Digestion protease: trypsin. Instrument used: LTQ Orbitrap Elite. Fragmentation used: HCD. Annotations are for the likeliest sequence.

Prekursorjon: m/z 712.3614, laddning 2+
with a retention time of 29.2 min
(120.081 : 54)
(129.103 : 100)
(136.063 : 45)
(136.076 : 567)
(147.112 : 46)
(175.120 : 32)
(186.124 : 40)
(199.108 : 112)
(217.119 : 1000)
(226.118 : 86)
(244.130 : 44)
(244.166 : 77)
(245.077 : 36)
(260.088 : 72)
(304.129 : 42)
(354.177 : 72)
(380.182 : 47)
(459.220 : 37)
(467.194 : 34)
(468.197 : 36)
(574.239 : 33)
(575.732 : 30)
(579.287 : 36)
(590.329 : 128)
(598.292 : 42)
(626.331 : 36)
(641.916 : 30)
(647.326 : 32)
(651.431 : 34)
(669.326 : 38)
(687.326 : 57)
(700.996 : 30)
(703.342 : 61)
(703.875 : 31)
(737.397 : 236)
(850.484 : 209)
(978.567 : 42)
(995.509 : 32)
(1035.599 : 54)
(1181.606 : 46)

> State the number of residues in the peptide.
Peptide length = 14 residues.

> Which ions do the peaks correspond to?
175.120 = y1; 590.329 = y6; 737.397 = y7; 850.484 = y8; 978.567 = y9; 1035.599 = y10; 260.088 = b3; 574.239 = b6; 687.326 = b7; 669.326 = b7-H2O; 120.081 = immonium F

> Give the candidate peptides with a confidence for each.
SGDEGKLFGSIGTR 99%

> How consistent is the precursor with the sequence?
From the calculated m/z, 712.3624, an error of -1.4 ppm follows.